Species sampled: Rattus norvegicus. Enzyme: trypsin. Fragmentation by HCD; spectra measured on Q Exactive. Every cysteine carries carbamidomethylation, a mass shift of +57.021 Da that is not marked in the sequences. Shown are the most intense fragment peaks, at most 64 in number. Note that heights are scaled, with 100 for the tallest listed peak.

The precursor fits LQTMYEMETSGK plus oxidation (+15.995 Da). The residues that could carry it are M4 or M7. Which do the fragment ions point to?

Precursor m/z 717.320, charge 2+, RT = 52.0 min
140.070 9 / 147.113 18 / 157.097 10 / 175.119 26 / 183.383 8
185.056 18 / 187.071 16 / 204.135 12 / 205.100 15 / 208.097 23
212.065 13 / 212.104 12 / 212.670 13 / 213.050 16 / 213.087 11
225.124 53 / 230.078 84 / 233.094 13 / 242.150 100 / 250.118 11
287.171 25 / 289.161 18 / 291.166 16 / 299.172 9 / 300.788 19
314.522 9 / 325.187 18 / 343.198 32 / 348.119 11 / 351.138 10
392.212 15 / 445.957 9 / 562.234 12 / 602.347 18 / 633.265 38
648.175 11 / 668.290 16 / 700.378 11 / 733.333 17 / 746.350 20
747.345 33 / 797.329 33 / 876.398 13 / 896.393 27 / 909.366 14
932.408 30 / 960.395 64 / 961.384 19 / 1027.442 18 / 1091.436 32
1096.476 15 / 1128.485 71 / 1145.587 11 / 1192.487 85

The position is M7, as in LQTMYEM[Oxidation]ETSGK. y6 at 668.290, y7 at 797.329 and y8 at 960.395 can be matched with the modification on M7, but not with it on M4.

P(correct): 0.99
Fragment annotation: y1 at 147.113, y2 at 204.135, b2-NH3 at 225.124, b2 at 242.150, y3 at 291.166, b3-H2O at 325.187, b3 at 343.198, y4 at 392.212, y6 at 668.290, y7-CH4SO at 733.333, y7 at 797.329, y8-CH4SO at 896.393, y8 at 960.395, y9-CH4SO at 1027.442, y9 at 1091.436, y10-CH4SO at 1128.485, y10 at 1192.487